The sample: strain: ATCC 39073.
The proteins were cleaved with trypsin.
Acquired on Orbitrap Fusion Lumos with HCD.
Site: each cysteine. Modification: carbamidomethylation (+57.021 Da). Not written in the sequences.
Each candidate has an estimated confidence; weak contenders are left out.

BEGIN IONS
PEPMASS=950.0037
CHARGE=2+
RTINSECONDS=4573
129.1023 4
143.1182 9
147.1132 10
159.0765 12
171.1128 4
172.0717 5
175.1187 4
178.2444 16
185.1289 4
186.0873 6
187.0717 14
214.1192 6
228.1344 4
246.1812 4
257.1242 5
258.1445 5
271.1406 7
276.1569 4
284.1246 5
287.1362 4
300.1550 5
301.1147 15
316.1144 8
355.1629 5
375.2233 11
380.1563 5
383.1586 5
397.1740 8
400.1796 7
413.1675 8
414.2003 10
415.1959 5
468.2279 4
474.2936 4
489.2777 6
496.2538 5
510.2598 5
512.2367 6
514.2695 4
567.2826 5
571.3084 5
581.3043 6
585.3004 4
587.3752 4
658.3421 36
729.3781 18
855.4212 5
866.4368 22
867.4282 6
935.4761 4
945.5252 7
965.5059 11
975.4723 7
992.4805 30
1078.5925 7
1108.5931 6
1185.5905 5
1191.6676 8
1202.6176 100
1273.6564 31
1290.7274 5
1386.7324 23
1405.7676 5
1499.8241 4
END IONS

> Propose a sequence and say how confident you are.
- VNGEILAPIPNYEQVSR, 99%

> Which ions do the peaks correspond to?
y1 (175.1187), y4 (489.2777), y8 (992.4805), y10 (1202.6176), y11 (1273.6564), y12 (1386.7324), y13 (1499.8241), b2 (214.1192), b3 (271.1406), b4 (400.1796), y10-NH3 (1185.5905), b4-NH3 (383.1586), internal GEI (300.1550), internal NGE (301.1147), internal NGEI (414.2003), internal PIPNY (585.3004)
Likely interfering peptide: GEEATGDMYGSVDLVVEK (2+, m/z 949.94): y1 (147.1132), b2 (187.0717), y2 (276.1569), b3 (316.1144), y3 (375.2233), y4 (474.2936), y5 (587.3752), y9 (945.5252), y10 (1108.5931)